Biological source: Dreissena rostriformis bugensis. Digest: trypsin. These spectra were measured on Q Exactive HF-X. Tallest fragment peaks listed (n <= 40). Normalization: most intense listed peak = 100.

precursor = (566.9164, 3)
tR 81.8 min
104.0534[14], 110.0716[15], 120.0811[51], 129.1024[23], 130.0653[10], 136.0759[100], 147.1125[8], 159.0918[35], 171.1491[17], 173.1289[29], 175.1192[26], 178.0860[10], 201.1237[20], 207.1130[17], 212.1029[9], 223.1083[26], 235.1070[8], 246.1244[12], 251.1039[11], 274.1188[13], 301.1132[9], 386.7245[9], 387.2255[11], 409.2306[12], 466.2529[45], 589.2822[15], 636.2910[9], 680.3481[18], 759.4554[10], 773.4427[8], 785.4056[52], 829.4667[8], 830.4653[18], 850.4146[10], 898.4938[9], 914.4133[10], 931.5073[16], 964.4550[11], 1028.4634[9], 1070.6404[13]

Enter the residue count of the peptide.
Residue count: 14.

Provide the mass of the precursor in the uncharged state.
The m/z less the proton mass (1.00728), all multiplied by 3, is 1697.727 Da.

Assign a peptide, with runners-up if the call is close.
1. YSFSWNSM(+15.99)DVGPHR (secure)

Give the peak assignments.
{"104.0534": "imm. M", "110.0716": "imm. H", "120.0811": "imm. F", "136.0759": "imm. Y", "159.0918": "imm. W", "175.1192": "y1+", "207.1130": "int. SF-CO", "223.1083": "a2+", "235.1070": "int. SF", "246.1244": "int. SW-CO", "251.1039": "b2+", "274.1188": "int. SW", "409.2306": "y3+", "466.2529": "y4+", "680.3481": "y6+", "850.4146": "y8-CH4SO+", "914.4133": "y8+", "964.4550": "y9-CH4SO+", "1028.4634": "y9+"}